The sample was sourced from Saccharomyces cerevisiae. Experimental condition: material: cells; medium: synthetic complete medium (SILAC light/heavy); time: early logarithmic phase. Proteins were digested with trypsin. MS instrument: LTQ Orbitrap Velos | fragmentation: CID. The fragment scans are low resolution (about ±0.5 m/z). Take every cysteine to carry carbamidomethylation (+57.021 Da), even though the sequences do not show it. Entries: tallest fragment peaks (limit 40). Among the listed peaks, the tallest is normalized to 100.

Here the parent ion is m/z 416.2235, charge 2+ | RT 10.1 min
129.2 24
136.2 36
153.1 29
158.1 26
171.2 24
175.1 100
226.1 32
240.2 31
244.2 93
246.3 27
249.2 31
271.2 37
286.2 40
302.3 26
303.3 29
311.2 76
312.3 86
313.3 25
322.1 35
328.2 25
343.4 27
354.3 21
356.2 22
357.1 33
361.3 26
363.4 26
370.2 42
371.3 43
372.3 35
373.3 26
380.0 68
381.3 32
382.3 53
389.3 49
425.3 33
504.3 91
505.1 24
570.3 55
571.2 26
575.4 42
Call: QQAPYPK (prob. 0.95)
Modified residues: none
Molecular formula: C38H58N10O11
Calculated mass: 830.4287 Da
Mass error: +4.6 ppm
Order not shown by the fragments: P6-K7
Matched peaks:
129.2 24 y1-H2O
136.2 36 imm(Y)
153.1 29 unassigned
158.1 26 unassigned
171.2 24 unassigned
175.1 100 unassigned
226.1 32 y2-H2O
240.2 31 unassigned
244.2 93 y2
246.3 27 unassigned
249.2 31 unassigned
271.2 37 unassigned
286.2 40 unassigned
302.3 26 unassigned
303.3 29 unassigned
311.2 76 unassigned
312.3 86 unassigned
313.3 25 unassigned
322.1 35 unassigned
328.2 25 b3
343.4 27 unassigned
354.3 21 unassigned
356.2 22 unassigned
357.1 33 unassigned
361.3 26 unassigned
363.4 26 unassigned
370.2 42 unassigned
371.3 43 unassigned
372.3 35 unassigned
373.3 26 unassigned
380.0 68 unassigned
381.3 32 unassigned
382.3 53 unassigned
389.3 49 y3-H2O
425.3 33 b4
504.3 91 y4
505.1 24 y4 13C
570.3 55 unassigned
571.2 26 unassigned
575.4 42 y5